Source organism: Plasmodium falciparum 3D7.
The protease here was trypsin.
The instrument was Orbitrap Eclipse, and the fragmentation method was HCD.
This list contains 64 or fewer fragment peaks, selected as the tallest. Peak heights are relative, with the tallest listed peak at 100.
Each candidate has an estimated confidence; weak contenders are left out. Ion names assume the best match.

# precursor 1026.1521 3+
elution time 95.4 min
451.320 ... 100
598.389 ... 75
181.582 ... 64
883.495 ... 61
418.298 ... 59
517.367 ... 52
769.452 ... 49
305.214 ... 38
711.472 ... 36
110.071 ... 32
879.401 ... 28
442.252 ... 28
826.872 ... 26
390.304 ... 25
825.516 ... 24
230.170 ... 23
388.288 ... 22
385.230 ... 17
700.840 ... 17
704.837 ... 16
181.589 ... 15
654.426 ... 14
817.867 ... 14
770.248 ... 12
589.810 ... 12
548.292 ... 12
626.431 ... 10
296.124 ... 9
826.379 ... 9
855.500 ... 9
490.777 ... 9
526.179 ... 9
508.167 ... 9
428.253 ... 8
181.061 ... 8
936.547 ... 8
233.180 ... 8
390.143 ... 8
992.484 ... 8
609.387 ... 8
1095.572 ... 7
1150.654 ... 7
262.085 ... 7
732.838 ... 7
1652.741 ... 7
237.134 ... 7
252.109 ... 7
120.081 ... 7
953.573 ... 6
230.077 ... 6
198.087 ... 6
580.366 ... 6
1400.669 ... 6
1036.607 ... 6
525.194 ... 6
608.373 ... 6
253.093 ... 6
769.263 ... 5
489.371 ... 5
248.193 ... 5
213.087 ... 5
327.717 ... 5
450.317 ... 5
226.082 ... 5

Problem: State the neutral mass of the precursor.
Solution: Neutral mass = 3 × (m/z − 1.00728) = 3075.434 Da.

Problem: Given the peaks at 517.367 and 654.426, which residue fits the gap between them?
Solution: Here the gap is 137.059, a match for histidine (H) with its residue mass of 137.059.

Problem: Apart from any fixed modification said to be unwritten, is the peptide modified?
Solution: Yes. To be listed: a TMTpro tag on the N-terminus, phosphorylation on T8, oxidation on M15 and a TMTpro tag on K20.

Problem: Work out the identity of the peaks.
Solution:
451.320	y1
598.389	y2
883.495	b5
418.298	b1
517.367	b2
769.452	b4
305.214	cleaved tag
711.472	y3
110.071	imm(H)
442.252	b5++
390.304	a1
825.516	y4
385.230	b4++
654.426	b3
589.810	b8-H3PO4++
548.292	b7++
626.431	a3
826.379	b12-H3PO4++
855.500	a5
490.777	b6++
936.547	y5-NH3
390.143	internal-NM(ox)Q
1095.572	b7
1150.654	y7-CH4SO
262.085	internal-NM(ox)
237.134	internal-VH
120.081	imm(F)
953.573	y5
230.077	internal-DN
1036.607	y6-CH4SO
253.093	internal-HD
489.371	a2
213.087	internal-PD
327.717	b3++

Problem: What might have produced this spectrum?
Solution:
1) (tmtpro)-IVHDNPDT(ph)NDEDINM(ox)QNLFK(tmtpro)	90%